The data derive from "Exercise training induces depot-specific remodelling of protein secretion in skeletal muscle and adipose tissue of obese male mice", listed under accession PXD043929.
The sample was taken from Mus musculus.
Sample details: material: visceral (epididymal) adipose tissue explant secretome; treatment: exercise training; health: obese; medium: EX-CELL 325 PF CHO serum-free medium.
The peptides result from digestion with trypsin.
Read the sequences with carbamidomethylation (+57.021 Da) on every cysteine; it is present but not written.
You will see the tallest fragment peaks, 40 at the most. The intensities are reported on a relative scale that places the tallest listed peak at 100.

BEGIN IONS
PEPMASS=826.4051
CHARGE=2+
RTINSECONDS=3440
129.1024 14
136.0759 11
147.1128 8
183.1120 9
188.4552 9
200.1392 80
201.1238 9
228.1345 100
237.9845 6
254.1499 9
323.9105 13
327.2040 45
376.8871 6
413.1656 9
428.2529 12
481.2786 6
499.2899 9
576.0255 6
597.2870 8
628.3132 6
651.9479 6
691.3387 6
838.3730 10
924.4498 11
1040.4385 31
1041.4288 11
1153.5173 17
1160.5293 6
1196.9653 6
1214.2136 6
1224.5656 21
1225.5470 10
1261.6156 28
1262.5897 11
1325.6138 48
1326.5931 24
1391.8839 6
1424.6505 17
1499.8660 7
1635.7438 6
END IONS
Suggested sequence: NLVTALSDM[Oxidation]GDMLQK
Match confidence: 75%
Competing matches: NLVTALSDMGDM[Oxidation]LQK 20%
Protein: Collagen alpha-1(XV) chain (Col15a1, O35206) | Measured neutral mass: 1650.796 Da
Peak assignments, assuming the first: 228.1345: b(2); 200.1392: a(2); 1325.6138: y(12); 327.2040: b(3); 1040.4385: y(9); 1261.6156: y(12)-CH4SO; 1224.5656: y(11); 1153.5173: y(10); 1424.6505: y(13); 129.1024: y(1)-H2O; 428.2529: b(4); 838.3730: y(7); 183.1120: internal VT-H2O; 201.1238: internal VT; 499.2899: b(5); 147.1128: y(1); 691.3387: y(6); 481.2786: b(5)-H2O